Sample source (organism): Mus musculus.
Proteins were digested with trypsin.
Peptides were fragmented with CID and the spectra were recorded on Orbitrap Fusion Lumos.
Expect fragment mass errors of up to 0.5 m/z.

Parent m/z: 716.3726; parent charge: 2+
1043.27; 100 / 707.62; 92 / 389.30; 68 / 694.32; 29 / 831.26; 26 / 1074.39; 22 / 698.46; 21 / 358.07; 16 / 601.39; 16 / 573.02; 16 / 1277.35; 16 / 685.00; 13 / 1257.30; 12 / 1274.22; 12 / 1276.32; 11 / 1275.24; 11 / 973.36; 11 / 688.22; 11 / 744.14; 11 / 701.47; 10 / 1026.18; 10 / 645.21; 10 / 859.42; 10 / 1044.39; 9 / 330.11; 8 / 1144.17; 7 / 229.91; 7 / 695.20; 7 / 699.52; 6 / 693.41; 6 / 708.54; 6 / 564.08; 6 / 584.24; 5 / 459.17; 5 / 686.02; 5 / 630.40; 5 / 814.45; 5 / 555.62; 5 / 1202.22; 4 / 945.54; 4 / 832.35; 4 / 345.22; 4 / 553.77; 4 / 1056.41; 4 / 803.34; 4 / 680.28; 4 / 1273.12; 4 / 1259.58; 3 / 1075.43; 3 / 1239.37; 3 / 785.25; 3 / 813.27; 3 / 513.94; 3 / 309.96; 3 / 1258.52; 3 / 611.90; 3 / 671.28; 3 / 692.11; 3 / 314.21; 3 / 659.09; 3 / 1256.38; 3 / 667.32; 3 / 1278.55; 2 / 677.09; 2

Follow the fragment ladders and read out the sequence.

With a charge of 2+, the precursor at m/z 716.3726 amounts to 1430.731 Da as a neutral molecule.

We read the y series from the C-terminus, starting from water plus a proton (19.018):
y(n) 389.30: +370.28 = residues left unassigned
y(n) 601.39: +212.09 = a gap, perhaps D + P, or L/I + V
y(n) 688.22: +86.83 = S
y(n) 859.42: +171.20 = a gap, perhaps G + N
y(n) 973.36: +113.94 = N
y(n) 1074.39: +101.03 = T
From the final y ion to the whole peptide (MH+): 357.35 = Q with the terminal +229.16

Take a proton (1.007) as the start and read the b series from the N-terminus:
b1 358.07: +357.06 = Q with the terminal +229.16
b2 459.17: +101.10 = T
b3 573.02: +113.85 = N
b4 630.40: +57.38 = G
b5 744.14: +113.74 = N
b6 831.26: +87.12 = S
b8 1043.27: +212.01 = a gap, perhaps D + P, or L/I + V
b10 1257.30: +214.03 = a gap, perhaps D + V, or L/I + T
Interval from the last b ion to the full peptide (MH+ less H2O): 156.43 = R

What the steps support is (tmt)-QTNGNS[212.01][214.03]R; they leave the rest open.

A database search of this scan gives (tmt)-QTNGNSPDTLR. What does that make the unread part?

Gap 212.01 -> PD (212.080)
Gap 214.03 -> TL (214.132)
Its calculated mass is 1430.732 Da, and the precursor gives 1430.731.

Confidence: confident
Assignments: 1043.27 b8, 707.62 precursor-H2O++, 389.30 y3, 831.26 b6, 1074.39 y10, 358.07 b1, 601.39 y5, 573.02 b3, 1257.30 b10, 973.36 y9, 688.22 y6, 744.14 b5, 859.42 y8, 1044.39 b8 iso1, 330.11 a1, 584.24 y5-NH3, 459.17 b2, 630.40 b4, 832.35 b6 iso1, 1056.41 y10-H2O, 803.34 a6, 1075.43 y10 iso1, 1239.37 b10-H2O, 785.25 y7-NH3, 813.27 b6-H2O, 671.28 y6-NH3